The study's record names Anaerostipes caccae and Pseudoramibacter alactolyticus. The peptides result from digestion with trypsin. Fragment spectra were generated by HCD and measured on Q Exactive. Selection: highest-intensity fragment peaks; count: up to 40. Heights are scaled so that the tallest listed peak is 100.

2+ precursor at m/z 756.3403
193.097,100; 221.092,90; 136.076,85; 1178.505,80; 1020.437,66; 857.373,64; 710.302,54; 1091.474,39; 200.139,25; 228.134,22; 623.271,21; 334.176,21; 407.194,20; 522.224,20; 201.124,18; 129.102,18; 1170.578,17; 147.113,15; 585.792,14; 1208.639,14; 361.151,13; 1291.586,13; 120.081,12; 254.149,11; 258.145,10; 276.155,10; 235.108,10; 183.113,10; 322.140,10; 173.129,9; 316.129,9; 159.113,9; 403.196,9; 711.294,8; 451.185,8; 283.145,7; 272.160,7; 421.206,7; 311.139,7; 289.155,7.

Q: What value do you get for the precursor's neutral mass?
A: The expression (m/z − 1.00728) × 2 evaluates to 1510.666 Da.

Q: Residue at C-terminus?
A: Lysine, symbol K.

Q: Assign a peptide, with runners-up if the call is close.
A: GYLSAYFSTDMEK
How sure: almost certain, 99%
Next best: none

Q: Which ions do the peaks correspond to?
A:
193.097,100 a2; 221.092,90 b2; 136.076,85 imm. Y; 1178.505,80 y10; 1020.437,66 y8; 857.373,64 y7; 710.302,54 y6; 1091.474,39 y9; 200.139,25 n/a; 228.134,22 n/a; 623.271,21 y5; 334.176,21 b3; 407.194,20 y3; 522.224,20 y4; 201.124,18 int. LS; 129.102,18 y1-18; 1170.578,17 n/a; 147.113,15 y1; 585.792,14 n/a; 1208.639,14 n/a; 361.151,13 n/a; 1291.586,13 y11; 120.081,12 imm. F; 254.149,11 int. LSA-18; 258.145,10 y2-18; 276.155,10 y2; 235.108,10 int. AY; 183.113,10 int. LS-18; 322.140,10 int. SAY; 173.129,9 int. LS-28; 316.129,9 n/a; 159.113,9 n/a; 403.196,9 b4-18; 711.294,8 n/a; 451.185,8 int. FSTD; 283.145,7 int. YF-28; 272.160,7 int. LSA; 421.206,7 b4; 311.139,7 int. YF; 289.155,7 n/a.

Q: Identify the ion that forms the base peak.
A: The signal at m/z 193.097 is annotated a2: the first 2 residues (GY), charge 1+, minus CO.

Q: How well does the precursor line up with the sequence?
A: The mass error is +0.7 ppm, as the calculated m/z is 756.3398.